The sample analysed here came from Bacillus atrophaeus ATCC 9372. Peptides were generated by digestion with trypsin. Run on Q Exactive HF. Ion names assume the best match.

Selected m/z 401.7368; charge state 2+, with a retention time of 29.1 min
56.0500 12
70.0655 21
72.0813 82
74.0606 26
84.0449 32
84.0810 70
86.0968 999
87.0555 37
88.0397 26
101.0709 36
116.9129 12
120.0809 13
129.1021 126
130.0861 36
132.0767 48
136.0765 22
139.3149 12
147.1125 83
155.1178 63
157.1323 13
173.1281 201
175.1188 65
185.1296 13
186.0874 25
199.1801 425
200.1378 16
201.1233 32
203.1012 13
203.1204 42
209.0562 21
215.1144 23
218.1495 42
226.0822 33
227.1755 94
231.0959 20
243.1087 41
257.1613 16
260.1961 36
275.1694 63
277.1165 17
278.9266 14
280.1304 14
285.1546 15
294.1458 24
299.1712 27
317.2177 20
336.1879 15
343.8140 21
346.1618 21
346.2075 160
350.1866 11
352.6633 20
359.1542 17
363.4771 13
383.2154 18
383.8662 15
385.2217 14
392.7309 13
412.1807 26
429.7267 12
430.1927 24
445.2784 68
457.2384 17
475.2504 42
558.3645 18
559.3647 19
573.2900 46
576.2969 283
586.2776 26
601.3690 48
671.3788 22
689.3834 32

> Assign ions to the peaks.
147.1125 y1 +K; 218.1495 y2 +A; 275.1694 y3 +G; 346.2075 y4 +A; 475.2504 y5 +E; 576.2969 y6 +T; 689.3834 y7 +L; 227.1755 b2 +LL; 129.1021 y1-H2O; 130.0861 y1-NH3; 200.1378 y2-H2O; 201.1233 y2-NH3; 257.1613 y3-H2O; 457.2384 y5-H2O; 336.1879 y7-H2O++; 199.1801 a2; 392.7309 prec-H2O++; 203.1012 internal TE-CO; 231.0959 internal TE; 359.1542 internal TEAG; 74.0606 T immonium; 84.0449 E-H2O immonium; 84.0810 K-NH3 immonium; 86.0968 L/I immonium

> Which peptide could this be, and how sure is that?
LLTEAGAK [high, 99%]